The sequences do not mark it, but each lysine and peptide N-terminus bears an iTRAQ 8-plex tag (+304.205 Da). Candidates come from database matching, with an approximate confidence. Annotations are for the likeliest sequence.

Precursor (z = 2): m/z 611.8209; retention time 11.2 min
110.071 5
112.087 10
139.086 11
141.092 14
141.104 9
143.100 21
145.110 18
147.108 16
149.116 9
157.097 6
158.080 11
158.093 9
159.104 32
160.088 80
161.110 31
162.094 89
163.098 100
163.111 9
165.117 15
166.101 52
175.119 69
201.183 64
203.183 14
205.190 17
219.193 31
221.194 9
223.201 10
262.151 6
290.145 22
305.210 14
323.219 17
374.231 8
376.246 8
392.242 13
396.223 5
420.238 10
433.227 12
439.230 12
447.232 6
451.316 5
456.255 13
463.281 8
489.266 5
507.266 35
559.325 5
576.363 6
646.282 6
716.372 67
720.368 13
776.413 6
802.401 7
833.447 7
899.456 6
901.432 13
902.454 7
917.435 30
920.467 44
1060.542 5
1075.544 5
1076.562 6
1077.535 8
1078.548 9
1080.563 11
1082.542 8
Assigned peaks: 175.119 [y1], 262.151 [y2], 456.255 [y4], 716.372 [y6], 392.242 [b1], 507.266 [b2], 158.093 [y1-NH3], 439.230 [y4-NH3], 489.266 [b2-H2O], 112.087 [Imm-R-NH3], 305.210 [intact tag]
Call: SDPYPPSR
ID confidence: confident
Mods: only the fixed ones
Molecular formula: C47[13C]7H83N14[15N]O17
Calculated mass: 1221.6297 Da
Error: -2.0 ppm
Backbone bonds with an ion: 5 of 7
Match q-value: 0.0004
Species: Acanthochromis polyacanthus
Precursor neutral mass: 1221.627 Da

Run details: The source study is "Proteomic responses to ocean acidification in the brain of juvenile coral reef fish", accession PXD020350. In terms of species, the sample is from Acanthochromis polyacanthus. The sample: material: whole brain; time: juvenile, 5 weeks old; extract: protein, tryptic peptides, SCX fractionated; mixed channels: control and elevated CO2 (short-term, long-term, inter-generational) for sensitive and tolerant parental phenotypes. Protease: trypsin. What were the spectra measured on? Q Exactive HF.